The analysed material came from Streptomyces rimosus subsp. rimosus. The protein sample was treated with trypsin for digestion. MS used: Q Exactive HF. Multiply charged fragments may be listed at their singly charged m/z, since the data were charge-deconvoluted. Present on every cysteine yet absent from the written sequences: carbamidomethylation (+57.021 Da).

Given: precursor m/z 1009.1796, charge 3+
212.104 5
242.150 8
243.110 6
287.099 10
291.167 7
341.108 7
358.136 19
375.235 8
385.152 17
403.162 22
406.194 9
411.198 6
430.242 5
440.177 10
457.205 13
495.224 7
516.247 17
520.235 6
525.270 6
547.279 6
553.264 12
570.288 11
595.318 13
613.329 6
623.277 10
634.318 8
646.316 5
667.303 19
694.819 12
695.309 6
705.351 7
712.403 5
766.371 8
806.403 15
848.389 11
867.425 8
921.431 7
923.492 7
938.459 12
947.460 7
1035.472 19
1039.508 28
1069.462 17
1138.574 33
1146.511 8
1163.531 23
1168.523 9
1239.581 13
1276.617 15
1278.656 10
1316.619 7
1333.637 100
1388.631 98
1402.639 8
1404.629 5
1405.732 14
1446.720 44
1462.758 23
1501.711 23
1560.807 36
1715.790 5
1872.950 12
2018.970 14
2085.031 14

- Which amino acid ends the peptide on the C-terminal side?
  Residue: lysine (K).

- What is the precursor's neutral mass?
  3024.517 Da = 3 × (m/z − 1.00728).

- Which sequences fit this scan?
  IQNASVVTQPDPNAQGPAVVTATVFNN[+0.9840]GSK, 98%

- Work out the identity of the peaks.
  242.150 [b(2)]; 287.099 [NN[+0.9840]G internal]; 291.167 [y(3)]; 406.194 [y(4)]; 411.198 [PNAQ internal]; 495.224 [PDPNA internal]; 520.235 [y(5)]; 595.318 [b(6)-H2O]; 613.329 [b(6)]; 623.277 [PDPNAQ internal]; 667.303 [y(6)]; 712.403 [b(7)]; 766.371 [y(7)]; 867.425 [y(8)]; 921.431 [y(9)-NH3]; 923.492 [b(9)-H2O]; 938.459 [y(9)]; 1039.508 [y(10)]; 1138.574 [y(11)]; 1405.732 [y(14)]; 1462.758 [y(15)]; 1872.950 [y(19)]; 2085.031 [y(21)]

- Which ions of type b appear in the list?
  b2, b6 and b7.